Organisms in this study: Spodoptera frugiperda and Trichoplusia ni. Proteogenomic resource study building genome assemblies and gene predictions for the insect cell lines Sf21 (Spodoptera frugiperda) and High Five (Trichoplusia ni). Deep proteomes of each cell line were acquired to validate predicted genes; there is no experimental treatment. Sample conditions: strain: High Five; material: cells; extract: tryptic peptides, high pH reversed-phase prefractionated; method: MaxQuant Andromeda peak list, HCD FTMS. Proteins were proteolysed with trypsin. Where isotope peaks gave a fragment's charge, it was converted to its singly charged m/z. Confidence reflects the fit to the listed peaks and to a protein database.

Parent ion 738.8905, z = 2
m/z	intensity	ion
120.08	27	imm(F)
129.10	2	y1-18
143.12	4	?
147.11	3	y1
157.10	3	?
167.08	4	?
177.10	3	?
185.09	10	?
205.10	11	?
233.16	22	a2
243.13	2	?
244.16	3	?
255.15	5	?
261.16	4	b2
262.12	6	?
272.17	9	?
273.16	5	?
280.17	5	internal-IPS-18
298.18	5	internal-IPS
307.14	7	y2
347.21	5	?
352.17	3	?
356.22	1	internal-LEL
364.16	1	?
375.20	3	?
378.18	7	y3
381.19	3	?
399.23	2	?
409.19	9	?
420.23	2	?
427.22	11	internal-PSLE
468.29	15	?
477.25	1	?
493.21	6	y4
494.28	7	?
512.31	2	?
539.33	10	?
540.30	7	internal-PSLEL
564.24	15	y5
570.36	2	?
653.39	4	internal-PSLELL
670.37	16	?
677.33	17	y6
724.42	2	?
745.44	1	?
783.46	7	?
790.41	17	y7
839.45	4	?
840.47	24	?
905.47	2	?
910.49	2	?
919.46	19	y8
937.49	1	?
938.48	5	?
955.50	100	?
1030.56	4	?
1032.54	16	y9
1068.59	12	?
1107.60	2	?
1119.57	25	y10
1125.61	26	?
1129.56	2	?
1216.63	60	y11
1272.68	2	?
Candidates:
1. FIPSLELLADAC[Carbamidomethyl]K	near certain, 99%
Calculated mass: 1475.7694 Da
Precursor mass error: -2.0 ppm
Bonds covered: 11 of 12
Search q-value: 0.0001
Protein match: rRNA adenine N(6)-methyltransferase (LOC113497794, A0A7E5VYC4)
Species: Trichoplusia ni
Order not fixed by the main ion series: F1-I2